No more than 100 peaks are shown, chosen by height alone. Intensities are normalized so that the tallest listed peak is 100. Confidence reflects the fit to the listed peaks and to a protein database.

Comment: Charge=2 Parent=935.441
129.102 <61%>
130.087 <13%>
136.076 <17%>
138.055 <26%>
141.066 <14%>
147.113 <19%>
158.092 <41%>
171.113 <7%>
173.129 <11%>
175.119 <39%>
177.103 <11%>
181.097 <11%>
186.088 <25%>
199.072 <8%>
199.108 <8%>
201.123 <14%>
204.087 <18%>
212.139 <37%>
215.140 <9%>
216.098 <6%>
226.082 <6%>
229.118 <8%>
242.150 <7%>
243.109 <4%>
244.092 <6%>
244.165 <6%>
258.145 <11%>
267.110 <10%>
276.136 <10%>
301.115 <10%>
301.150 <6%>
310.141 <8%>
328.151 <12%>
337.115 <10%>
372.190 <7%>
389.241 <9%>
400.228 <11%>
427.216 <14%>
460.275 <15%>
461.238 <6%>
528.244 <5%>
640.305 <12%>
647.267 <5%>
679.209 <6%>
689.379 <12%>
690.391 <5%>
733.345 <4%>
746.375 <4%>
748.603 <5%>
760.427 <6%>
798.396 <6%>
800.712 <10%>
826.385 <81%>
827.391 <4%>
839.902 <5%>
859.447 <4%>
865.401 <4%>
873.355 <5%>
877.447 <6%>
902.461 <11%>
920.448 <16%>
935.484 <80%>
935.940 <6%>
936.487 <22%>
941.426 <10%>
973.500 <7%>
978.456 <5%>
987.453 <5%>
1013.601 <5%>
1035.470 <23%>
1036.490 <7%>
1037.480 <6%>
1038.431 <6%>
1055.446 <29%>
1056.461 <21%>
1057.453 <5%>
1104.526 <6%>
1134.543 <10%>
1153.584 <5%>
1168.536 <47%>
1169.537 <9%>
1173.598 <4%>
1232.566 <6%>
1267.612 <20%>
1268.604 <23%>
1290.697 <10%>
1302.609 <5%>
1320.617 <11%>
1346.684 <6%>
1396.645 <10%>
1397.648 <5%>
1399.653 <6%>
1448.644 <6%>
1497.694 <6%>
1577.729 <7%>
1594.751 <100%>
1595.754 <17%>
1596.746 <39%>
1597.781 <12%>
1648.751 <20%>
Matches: {"KM[+15.9949]PTEVLNDWSYNTR": "very high"}
Elemental formula: C81H124N22O27S
Calculated mass: 1868.8727 Da
Intensity explained: 32%
Organism: Schistosoma mansoni
Residues whose order the peaks leave open: K1-M2, S11-T14
Assigned peaks:
y1 175.119
y5 640.305
y6 826.385
y7 941.426
y8 1055.446
y9 1168.536
y10 1267.612
y11 1396.645
y12 1497.694
b2 276.136
y1-NH3 158.092
y8-NH3 1038.431
y13-NH3 1577.729
b2-CH4SO 212.139
b7-NH3 798.396
internal PTE-H2O 310.141
internal PTE 328.151
internal PTEV 427.216
immonium Y 136.076
y6 13C 827.391
y9 13C 1169.537
y10 13C 1268.604
y11 13C 1397.648

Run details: The sample was taken from Schistosoma mansoni. Sample details: material: male posterior third (back end); time: adult, 45 days after mouse infection; sex: male. Enzymatic digestion was performed using trypsin.